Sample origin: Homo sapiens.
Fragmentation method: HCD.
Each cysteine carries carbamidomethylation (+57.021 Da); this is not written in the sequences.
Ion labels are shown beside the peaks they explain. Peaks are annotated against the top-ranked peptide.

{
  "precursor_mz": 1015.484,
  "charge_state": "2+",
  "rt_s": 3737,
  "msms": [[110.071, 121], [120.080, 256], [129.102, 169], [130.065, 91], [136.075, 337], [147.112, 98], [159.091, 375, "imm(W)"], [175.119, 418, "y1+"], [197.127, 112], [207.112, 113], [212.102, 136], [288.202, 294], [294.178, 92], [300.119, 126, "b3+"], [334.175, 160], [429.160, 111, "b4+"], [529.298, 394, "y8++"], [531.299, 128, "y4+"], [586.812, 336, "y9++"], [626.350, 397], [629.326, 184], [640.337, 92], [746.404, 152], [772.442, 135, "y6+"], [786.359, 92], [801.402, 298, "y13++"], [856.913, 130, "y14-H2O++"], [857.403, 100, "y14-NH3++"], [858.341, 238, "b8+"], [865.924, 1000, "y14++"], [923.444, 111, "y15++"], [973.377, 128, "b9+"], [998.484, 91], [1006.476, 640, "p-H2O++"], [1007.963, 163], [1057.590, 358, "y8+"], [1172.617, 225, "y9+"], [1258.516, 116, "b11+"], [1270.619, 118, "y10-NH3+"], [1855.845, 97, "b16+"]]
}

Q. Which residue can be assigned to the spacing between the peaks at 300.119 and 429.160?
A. The gap amounts to 129.041; the matching residue is glutamate (E) at residue mass 129.043.

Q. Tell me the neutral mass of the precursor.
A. Mass (neutral) 2028.953 Da, computed as (m/z − 1.00728) × 2.

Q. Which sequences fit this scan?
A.
1) PSDESVQDDRELQAWVR - 0.99

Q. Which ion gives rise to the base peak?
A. The peak at m/z 865.924 belongs to y14++, i.e. the last 14 residues (ESVQDDRELQAWVR), charge 2+.

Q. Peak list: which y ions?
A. y1, y4, y6, y8, y9, y13, y14 and y15.

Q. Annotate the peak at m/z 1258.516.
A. The ion b11+ accounts for m/z 1258.516: the first 11 residues (PSDESVQDDRE), charge 1+.

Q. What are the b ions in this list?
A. b3, b4, b8, b9, b11 and b16.